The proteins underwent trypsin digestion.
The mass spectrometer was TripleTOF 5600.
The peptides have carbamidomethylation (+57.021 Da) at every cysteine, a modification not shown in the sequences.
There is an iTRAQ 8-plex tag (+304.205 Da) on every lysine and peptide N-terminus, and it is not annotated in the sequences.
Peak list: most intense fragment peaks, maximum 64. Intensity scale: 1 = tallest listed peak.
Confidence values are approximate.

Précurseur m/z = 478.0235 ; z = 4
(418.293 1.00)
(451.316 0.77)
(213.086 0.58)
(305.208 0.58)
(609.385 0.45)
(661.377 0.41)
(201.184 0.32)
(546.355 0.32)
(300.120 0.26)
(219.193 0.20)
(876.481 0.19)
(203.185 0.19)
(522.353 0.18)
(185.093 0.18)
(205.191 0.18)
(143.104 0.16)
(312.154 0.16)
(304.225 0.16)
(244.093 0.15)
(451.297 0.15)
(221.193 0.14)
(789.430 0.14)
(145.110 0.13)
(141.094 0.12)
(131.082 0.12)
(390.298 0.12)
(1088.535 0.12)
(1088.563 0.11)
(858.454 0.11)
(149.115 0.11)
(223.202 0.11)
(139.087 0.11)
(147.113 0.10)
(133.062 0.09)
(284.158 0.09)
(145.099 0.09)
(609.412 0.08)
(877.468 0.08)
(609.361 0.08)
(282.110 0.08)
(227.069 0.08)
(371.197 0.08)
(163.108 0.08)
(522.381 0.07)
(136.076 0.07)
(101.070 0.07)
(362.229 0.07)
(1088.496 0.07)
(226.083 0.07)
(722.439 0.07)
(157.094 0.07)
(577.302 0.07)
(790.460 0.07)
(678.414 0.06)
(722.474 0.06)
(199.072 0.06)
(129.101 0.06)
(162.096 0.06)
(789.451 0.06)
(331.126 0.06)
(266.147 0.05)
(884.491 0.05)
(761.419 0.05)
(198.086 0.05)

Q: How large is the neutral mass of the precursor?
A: Computed: 1908.065 Da. Method: (m/z − 1.00728) × 4.

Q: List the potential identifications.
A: LQDQSPDVLSAK
Chance of being right: 99%
Other contenders: n/a

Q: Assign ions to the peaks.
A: 101.070 Q immonium; 282.110 int(SPD-H2O); 300.120 int(SPD); 312.154 int(PDV); 331.126 int(DQS); 390.298 a_1; 418.293 b_1; 451.316 y_1; 522.353 y_2; 546.355 b_2; 609.385 y_3; 661.377 b_3; 722.474 y_4; 789.451 b_4; 858.454 b_5-H2O; 876.481 b_5; 1088.563 b_7

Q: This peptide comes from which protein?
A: Inter-alpha-trypsin inhibitor heavy chain 4 (ITIH4, A0ABI7XZM6), residues 551 to 562.